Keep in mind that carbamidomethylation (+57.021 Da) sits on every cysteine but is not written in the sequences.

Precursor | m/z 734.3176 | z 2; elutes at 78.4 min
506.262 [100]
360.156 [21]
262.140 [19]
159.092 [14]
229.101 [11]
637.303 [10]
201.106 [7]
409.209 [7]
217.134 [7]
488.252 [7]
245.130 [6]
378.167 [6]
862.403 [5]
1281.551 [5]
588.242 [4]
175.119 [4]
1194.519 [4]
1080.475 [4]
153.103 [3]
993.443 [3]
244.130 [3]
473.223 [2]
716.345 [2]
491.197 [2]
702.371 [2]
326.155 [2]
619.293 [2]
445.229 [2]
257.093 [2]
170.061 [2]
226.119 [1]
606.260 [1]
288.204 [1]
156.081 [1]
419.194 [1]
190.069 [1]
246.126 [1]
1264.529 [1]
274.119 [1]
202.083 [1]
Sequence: WSNSMCNNWLR [0.99]
Chemical formula: C62H90N20O18S2 | Precursor mass error: +1.6 ppm | Bond coverage: 8 of 10 | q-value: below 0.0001 | Residues the ladder does not order: N7-W9
Peak assignments: 159.092 imm. W; 175.119 y1; 246.126 a2; 274.119 b2; 288.204 y2; 702.371 y5; 862.403 y6; 993.443 y7; 1080.475 y8; 1194.519 y9; 1264.529 y10-NH3; 1281.551 y10

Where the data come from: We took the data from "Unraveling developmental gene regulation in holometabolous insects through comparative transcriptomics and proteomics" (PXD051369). Derived from Bombyx mori. Conditions of this sample: material: whole animal; time: pupa, day 3 post-pupation; stage: pupa. The digest was prepared with trypsin. Instrument: Orbitrap Exploris 480 (fragmentation by HCD).